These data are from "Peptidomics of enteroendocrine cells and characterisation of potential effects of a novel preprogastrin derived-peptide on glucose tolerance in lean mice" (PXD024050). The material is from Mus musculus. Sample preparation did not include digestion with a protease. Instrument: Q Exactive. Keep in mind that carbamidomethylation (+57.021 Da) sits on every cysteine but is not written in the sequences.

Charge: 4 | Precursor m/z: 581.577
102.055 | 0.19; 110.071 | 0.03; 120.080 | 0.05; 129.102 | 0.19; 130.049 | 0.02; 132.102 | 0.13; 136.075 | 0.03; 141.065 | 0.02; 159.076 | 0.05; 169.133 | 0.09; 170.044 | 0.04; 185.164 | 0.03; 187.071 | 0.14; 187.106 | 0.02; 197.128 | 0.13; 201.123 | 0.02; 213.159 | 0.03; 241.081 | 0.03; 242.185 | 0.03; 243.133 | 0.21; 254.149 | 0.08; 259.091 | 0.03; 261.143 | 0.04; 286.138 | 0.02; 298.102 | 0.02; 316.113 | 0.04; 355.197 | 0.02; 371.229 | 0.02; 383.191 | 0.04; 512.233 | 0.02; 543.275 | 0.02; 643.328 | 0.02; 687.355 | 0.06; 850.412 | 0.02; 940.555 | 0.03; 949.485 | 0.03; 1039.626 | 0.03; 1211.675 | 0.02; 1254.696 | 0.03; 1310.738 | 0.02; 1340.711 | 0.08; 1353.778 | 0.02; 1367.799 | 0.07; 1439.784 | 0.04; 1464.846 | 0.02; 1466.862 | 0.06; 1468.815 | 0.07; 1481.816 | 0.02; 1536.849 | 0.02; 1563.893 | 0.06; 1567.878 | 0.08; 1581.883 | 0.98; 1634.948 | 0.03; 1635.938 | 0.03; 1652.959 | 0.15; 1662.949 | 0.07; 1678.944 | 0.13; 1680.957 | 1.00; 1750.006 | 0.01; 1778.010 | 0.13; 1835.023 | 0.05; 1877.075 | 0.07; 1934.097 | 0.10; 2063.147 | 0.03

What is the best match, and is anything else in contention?
IKEGDVVKRTGAIVDVPVGEEL
Estimated confidence: 0.99

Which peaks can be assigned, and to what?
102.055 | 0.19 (Imm-E); 110.071 | 0.03 (unknown); 120.080 | 0.05 (unknown); 129.102 | 0.19 (unknown); 130.049 | 0.02 (unknown); 132.102 | 0.13 (y1); 136.075 | 0.03 (unknown); 141.065 | 0.02 (int(TG-H2O)); 159.076 | 0.05 (int(TG)); 169.133 | 0.09 (int(VP-CO)); 170.044 | 0.04 (unknown); 185.164 | 0.03 (int(IV-CO)); 187.071 | 0.14 (int(EG)); 187.106 | 0.02 (unknown); 197.128 | 0.13 (int(VP)); 201.123 | 0.02 (unknown); 213.159 | 0.03 (int(IV)); 241.081 | 0.03 (int(EE-H2O)); 242.185 | 0.03 (b2); 243.133 | 0.21 (y2-H2O); 254.149 | 0.08 (int(PVG)); 259.091 | 0.03 (int(EE)); 261.143 | 0.04 (y2); 286.138 | 0.02 (int(VGE)); 298.102 | 0.02 (int(GEE-H2O)); 316.113 | 0.04 (int(GEE)); 355.197 | 0.02 (unknown); 371.229 | 0.02 (b3); 383.191 | 0.04 (int(PVGE)); 512.233 | 0.02 (int(PVGEE)); 543.275 | 0.02 (b5); 643.328 | 0.02 (y6); 687.355 | 0.06 (unknown); 850.412 | 0.02 (unknown); 940.555 | 0.03 (unknown); 949.485 | 0.03 (unknown); 1039.626 | 0.03 (unknown); 1211.675 | 0.02 (unknown); 1254.696 | 0.03 (unknown); 1310.738 | 0.02 (unknown); 1340.711 | 0.08 (unknown); 1353.778 | 0.02 (unknown); 1367.799 | 0.07 (b13); 1439.784 | 0.04 (unknown); 1464.846 | 0.02 (unknown); 1466.862 | 0.06 (b14); 1468.815 | 0.07 (unknown); 1481.816 | 0.02 (unknown); 1536.849 | 0.02 (unknown); 1563.893 | 0.06 (unknown); 1567.878 | 0.08 (unknown); 1581.883 | 0.98 (b15); 1634.948 | 0.03 (unknown); 1635.938 | 0.03 (unknown); 1652.959 | 0.15 (a16); 1662.949 | 0.07 (b16-H2O); 1678.944 | 0.13 (unknown); 1680.957 | 1.00 (b16); 1750.006 | 0.01 (a17); 1778.010 | 0.13 (b17); 1835.023 | 0.05 (unknown); 1877.075 | 0.07 (b18); 1934.097 | 0.10 (b19); 2063.147 | 0.03 (b20)

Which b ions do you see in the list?
b2, b3, b5, b13, b14, b15, b16, b17, b18, b19 and b20.

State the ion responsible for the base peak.
The annotation at m/z 1680.957 is b16, which stands for the first 16 residues (IKEGDVVKRTGAIVDV), charge 1+.